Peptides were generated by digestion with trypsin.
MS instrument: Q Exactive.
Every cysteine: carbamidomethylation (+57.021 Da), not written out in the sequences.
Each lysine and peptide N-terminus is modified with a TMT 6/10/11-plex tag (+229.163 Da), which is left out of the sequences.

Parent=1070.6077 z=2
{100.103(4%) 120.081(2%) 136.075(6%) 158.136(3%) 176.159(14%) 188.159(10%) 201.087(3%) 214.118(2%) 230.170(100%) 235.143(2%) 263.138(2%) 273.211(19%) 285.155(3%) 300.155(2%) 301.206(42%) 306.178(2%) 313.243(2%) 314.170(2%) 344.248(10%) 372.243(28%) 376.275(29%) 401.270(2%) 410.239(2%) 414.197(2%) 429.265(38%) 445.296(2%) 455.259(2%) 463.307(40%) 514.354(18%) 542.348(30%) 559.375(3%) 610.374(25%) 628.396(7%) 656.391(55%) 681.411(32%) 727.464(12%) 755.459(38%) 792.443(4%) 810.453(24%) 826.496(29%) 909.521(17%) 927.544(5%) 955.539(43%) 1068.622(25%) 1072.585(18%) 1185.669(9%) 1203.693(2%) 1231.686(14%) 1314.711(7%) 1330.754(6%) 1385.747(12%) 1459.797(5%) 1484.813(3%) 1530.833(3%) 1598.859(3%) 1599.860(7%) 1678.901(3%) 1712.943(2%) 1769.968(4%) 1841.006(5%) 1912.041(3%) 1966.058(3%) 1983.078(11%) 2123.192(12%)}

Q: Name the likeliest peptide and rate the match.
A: AAGLNVAELYVEAFSK [confident]

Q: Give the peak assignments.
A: 230.170: cleaved tag, 656.391: b5, 955.539: b8, 301.206: b1, 463.307: y2, 429.265: b3, 755.459: b6, 681.411: y4, 542.348: b4, 376.275: y1, 826.496: b7, 372.243: b2, 1068.622: b9, 610.374: y3, 810.453: y5, 273.211: a1, 1072.585: y7, 514.354: a4, 909.521: y6, 1231.686: b10, 727.464: a6, 1385.747: y10, 344.248: a2, 1185.669: y8, 1314.711: y9, 628.396: a5, 136.075: Y immonium, 1330.754: b11, 927.544: a8, 1459.797: b12, 792.443: y5-H2O, 201.087: int AE, 285.155: int GLN, 1484.813: y11, 1598.859: y12, 1530.833: b13, 401.270: a3, 300.155: int VAE, 120.081: F immonium, 214.118: int NV, 1203.693: a10, 314.170: int AEL, 414.197: int NVAE, 445.296: y2-H2O, 263.138: int YV, 235.143: int YV-CO